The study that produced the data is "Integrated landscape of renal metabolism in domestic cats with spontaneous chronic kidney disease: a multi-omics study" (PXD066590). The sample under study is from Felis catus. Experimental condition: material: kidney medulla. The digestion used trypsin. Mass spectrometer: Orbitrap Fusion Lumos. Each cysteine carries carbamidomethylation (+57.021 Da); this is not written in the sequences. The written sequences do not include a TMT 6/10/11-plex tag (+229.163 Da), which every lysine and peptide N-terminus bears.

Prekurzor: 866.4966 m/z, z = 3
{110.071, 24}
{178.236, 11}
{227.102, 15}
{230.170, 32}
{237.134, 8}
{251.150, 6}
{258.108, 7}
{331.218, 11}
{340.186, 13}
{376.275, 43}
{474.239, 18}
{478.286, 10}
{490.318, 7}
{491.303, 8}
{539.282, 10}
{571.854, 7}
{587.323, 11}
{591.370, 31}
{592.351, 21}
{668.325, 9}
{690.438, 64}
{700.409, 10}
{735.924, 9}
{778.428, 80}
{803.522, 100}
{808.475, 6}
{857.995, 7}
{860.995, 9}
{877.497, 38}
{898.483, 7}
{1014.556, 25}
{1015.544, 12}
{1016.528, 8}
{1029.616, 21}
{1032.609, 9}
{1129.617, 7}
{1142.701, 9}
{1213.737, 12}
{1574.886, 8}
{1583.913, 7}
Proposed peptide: TFLVIPELAQELHVWTDK
Estimated confidence: confident
Chemical formula: C117[13C]8H195N25[15N]2O32; Calculated mass: 2596.4671 Da; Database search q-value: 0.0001; Protein: Cytosolic purine 5'-nucleotidase (NT5C2, A0ABI7W0A3); Protein's organism: Felis catus
Fragment ions:
mz,ion
376.275,y1
491.303,y2
592.351,y3
778.428,y4
877.497,y5
1014.556,y6
331.218,b1
478.286,b2
591.370,b3
690.438,b4
803.522,b5
1029.616,b7
1142.701,b8
1213.737,b9
1583.913,b12
860.995,b13^2+
227.102,internal PE
237.134,internal HV
251.150,internal LH
258.108,internal QE
340.186,internal IPE
539.282,internal PELAQ
668.325,internal PELAQE
110.071,H immonium
230.170,cleaved tag